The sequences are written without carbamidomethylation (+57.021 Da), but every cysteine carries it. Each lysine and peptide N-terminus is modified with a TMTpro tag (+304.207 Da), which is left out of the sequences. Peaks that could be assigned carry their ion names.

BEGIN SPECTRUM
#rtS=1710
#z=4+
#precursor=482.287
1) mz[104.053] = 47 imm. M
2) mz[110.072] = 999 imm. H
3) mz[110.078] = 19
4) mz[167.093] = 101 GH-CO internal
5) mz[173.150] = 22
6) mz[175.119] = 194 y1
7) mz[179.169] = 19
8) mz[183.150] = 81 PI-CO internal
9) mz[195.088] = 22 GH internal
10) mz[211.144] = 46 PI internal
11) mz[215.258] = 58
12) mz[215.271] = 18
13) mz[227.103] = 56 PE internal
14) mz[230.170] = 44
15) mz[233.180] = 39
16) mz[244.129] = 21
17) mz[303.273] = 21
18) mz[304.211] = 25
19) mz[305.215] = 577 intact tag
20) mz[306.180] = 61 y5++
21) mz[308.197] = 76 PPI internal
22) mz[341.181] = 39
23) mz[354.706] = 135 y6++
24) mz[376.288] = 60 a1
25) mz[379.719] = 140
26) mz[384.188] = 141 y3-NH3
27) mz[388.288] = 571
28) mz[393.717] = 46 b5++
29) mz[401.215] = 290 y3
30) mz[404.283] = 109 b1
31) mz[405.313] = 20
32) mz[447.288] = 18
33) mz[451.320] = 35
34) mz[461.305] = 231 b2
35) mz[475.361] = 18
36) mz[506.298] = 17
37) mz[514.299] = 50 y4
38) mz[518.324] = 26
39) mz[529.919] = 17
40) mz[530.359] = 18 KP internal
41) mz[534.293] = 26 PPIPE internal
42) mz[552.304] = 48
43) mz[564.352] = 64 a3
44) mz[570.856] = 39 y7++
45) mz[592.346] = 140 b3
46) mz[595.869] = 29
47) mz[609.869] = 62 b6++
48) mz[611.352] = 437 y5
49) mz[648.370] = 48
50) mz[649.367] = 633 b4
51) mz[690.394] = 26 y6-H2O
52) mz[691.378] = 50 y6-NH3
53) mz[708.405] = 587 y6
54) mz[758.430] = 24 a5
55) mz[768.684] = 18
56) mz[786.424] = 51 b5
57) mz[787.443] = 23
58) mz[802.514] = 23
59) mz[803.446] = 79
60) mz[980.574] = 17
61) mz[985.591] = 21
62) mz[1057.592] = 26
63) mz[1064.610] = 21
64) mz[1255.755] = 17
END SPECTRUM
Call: VGMGHKPPIPER [confident]
Mods: only the fixed ones | Elemental formula: C74[13C]14H146N20[15N]4O21S | Matched intensity: 78% | Bond coverage: 10 of 11 | From protein: Mitogen-activated protein kinase kinase kinase 4 (MAP3K4, Q9Y6R4) | Location: 1558-1569 | Organism: Homo sapiens

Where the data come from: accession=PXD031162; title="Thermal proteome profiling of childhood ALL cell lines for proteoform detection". Sample origin: Homo sapiens. Conditions of this sample: material: cells; health: childhood B cell precursor acute lymphoblastic leukemia; extract: soluble protein after heat treatment; fraction: 56. Proteins were digested with trypsin. Setup: Q Exactive HF, HCD.